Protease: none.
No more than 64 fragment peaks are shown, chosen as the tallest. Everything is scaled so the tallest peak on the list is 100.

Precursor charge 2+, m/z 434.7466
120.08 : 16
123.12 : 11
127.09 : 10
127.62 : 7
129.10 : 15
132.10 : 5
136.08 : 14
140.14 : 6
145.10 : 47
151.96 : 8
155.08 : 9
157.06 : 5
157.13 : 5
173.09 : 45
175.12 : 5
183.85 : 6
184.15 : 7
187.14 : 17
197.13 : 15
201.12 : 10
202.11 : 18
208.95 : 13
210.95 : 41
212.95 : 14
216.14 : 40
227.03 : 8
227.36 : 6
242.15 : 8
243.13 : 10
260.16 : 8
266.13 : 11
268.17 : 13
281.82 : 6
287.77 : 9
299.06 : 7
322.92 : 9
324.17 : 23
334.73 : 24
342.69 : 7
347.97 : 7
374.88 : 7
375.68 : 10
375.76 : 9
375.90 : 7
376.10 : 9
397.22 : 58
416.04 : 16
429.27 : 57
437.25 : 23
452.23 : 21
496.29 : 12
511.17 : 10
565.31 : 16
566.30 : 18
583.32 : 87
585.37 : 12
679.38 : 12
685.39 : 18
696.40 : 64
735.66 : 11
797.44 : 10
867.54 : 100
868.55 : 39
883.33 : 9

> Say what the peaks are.
132.10 [y1] | 145.10 [a2] | 155.08 [b2-H2O] | 173.09 [b2] | 242.15 [y2-H2O] | 243.13 [y2-NH3] | 260.16 [y2] | 268.17 [b3-H2O] | 324.17 [SVH internal] | 397.22 [y3] | 437.25 [LSVH internal] | 452.23 [SVHQ internal] | 496.29 [y4] | 565.31 [y5-H2O] | 566.30 [y5-NH3] | 583.32 [y5] | 679.38 [y6-NH3] | 696.40 [y6]

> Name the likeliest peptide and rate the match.
ATLSVHQL
Reliability: very high
Other candidates: none in contention

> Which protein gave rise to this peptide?
Tubulin beta-4A chain (TUBB4A, P04350), residues 185 to 192; the same sequence is also encoded elsewhere (other genes: 7).